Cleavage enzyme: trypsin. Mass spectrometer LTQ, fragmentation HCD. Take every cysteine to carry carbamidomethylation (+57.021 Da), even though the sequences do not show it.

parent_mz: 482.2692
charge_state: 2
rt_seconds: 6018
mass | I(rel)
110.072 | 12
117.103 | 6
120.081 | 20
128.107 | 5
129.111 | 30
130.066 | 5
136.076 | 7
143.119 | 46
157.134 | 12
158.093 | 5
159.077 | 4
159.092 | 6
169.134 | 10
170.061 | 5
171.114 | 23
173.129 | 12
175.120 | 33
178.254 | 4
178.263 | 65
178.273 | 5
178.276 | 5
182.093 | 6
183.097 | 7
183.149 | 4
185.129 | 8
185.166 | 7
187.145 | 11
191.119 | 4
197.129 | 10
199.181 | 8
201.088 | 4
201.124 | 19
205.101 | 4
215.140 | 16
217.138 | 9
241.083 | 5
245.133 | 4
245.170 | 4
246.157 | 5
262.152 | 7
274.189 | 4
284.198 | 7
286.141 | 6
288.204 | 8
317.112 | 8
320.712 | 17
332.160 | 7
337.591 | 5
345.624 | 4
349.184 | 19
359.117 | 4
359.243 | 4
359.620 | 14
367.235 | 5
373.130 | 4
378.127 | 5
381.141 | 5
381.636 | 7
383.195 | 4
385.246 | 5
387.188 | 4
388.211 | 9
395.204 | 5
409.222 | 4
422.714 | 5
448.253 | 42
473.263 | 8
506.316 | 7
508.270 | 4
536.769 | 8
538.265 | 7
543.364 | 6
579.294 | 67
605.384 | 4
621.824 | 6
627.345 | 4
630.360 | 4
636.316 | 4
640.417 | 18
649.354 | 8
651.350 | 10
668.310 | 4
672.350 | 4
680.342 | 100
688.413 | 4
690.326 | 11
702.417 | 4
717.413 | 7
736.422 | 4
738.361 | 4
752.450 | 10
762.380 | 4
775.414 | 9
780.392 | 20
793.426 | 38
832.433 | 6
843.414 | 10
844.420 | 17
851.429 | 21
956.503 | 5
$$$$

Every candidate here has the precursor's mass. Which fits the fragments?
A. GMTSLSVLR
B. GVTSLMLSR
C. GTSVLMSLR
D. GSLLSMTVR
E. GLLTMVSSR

E

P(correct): 0.99
Peak assignments: [(680.342, "y6"), (579.294, "y5"), (143.119, "a2"), (448.253, "y4"), (793.426, "y7"), (175.120, "y1"), (171.114, "b2"), (349.184, "y3"), (388.211, "y7-H2O(2+)"), (775.414, "y7-H2O"), (473.263, "p-H2O(2+)"), (262.152, "y2"), (284.198, "b3"), (332.160, "y3-NH3"), (385.246, "b4"), (367.235, "b4-H2O"), (158.093, "y1-NH3")]